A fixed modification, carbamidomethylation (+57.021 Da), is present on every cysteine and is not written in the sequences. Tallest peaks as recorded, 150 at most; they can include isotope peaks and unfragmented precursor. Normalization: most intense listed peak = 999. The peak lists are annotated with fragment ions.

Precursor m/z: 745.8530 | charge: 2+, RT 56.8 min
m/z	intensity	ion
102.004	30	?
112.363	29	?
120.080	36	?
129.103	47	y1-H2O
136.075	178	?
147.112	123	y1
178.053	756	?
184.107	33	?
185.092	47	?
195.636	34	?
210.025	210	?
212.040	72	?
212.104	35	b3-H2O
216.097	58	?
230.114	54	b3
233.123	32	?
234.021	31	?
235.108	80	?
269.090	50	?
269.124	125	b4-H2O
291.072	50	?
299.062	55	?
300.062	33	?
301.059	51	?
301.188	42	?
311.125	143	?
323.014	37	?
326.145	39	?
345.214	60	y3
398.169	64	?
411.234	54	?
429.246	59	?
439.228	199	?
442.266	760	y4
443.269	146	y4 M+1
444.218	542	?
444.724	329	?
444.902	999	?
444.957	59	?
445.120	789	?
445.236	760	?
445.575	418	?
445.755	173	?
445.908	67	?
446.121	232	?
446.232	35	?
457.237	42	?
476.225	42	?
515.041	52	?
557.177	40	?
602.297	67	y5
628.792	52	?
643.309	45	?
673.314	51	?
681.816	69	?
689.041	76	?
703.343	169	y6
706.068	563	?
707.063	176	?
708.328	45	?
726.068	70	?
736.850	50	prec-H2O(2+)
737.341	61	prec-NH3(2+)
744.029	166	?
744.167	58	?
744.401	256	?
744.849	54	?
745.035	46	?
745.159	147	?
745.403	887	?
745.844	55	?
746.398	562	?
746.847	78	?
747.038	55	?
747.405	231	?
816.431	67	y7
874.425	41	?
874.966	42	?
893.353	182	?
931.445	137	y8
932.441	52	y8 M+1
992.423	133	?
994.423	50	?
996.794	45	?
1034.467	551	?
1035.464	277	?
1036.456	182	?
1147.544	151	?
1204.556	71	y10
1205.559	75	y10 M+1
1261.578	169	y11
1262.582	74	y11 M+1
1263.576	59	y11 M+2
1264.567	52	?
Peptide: ATGGLCDLTCPPTK
Probability: 0.95
Other candidates: AGTGLCDLTCPPTK [0.05]
Molecular formula: C61H103N17O22S2; Calculated monoisotopic mass: 1489.6905 Da; Explained intensity: 16%; Backbone bonds with an ion: 9 of 13; Source protein: Mucin-5B (MUC5B, Q9HC84); Position in protein: 5350-5363; Taxon: Homo sapiens; Neutral mass: 1489.691 Da; Order taken from the database: A1-G3, L5-C6, P12-T13

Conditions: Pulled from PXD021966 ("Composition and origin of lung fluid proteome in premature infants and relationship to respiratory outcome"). Source species: Homo sapiens. Sample conditions: material: tracheal aspirate; clinical group: intubated premature infant with lung injury. Digestion was done with trypsin. Run on Q Exactive, fragmented with HCD.